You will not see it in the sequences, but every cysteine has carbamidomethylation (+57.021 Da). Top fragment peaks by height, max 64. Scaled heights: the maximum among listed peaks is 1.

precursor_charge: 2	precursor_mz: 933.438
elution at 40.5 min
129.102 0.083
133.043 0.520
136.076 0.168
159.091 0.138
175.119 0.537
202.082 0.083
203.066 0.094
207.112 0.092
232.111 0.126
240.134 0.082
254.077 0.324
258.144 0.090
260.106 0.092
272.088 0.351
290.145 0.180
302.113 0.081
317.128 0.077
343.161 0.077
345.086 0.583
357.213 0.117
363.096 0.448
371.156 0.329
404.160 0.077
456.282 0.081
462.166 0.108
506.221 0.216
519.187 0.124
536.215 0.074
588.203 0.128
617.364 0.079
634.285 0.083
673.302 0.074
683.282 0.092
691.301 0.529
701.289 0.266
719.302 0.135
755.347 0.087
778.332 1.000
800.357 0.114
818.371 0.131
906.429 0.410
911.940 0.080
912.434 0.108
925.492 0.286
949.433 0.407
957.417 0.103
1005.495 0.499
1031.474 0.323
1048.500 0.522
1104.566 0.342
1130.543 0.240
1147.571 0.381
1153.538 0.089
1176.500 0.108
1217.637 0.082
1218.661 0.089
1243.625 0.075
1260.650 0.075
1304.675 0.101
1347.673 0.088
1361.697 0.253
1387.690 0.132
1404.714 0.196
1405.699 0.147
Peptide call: DSCVGSLVVK[+43.0058]SGQSEDR
Confidence in the match: 90%
Elemental formula: C73H124N24O31S
Theoretical neutral mass: 1864.8585 Da
Explained intensity: 62%
Bonds covered: 13 of 16
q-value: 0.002
Protein match: Complement C3 (C3, P01024)
Observed mass: 1864.861 Da
Residues the ladder does not order: D1-S2, G12-Q13, S14-E15
Assigned peaks:
129.102 0.083 ?
133.043 0.520 imm. C(cam)
136.076 0.168 ?
159.091 0.138 ?
175.119 0.537 y1
202.082 0.083 ?
203.066 0.094 b2
207.112 0.092 ?
232.111 0.126 internal-CV-28
240.134 0.082 internal-GSL-18
254.077 0.324 ?
258.144 0.090 internal-GSL
260.106 0.092 internal-CV
272.088 0.351 ?
290.145 0.180 y2
302.113 0.081 ?
317.128 0.077 internal-CVG
343.161 0.077 ?
345.086 0.583 b3-18
357.213 0.117 internal-VGSL
363.096 0.448 b3
371.156 0.329 ?
404.160 0.077 internal-SCVG
456.282 0.081 ?
462.166 0.108 b4
506.221 0.216 y4
519.187 0.124 b5
536.215 0.074 ?
588.203 0.128 b6-18
617.364 0.079 ?
634.285 0.083 ?
673.302 0.074 ?
683.282 0.092 ?
691.301 0.529 y6
701.289 0.266 b7-18
719.302 0.135 b7
755.347 0.087 ?
778.332 1.000 y7
800.357 0.114 b8-18
818.371 0.131 b8
906.429 0.410 ?
911.940 0.080 ?
912.434 0.108 ?
925.492 0.286 ?
949.433 0.407 y8
957.417 0.103 ?
1005.495 0.499 ?
1031.474 0.323 y9-17
1048.500 0.522 y9
1104.566 0.342 ?
1130.543 0.240 y10-17
1147.571 0.381 y10
1153.538 0.089 ?
1176.500 0.108 ?
1217.637 0.082 ?
1218.661 0.089 ?
1243.625 0.075 y11-17
1260.650 0.075 y11
1304.675 0.101 ?
1347.673 0.088 ?
1361.697 0.253 ?
1387.690 0.132 y13-17
1404.714 0.196 y13
1405.699 0.147 ?

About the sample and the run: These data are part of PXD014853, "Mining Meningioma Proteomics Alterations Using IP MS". Species: Homo sapiens. Conditions of this sample: material: brain tumor tissue lysate; treatment: immunoprecipitation with anti-ANXA2 antibody; extract: ANXA2 immunoprecipitate, SDS-PAGE separated. Cleavage enzyme: trypsin. Mass spectrometer: Q Exactive. Fragmentation method: HCD.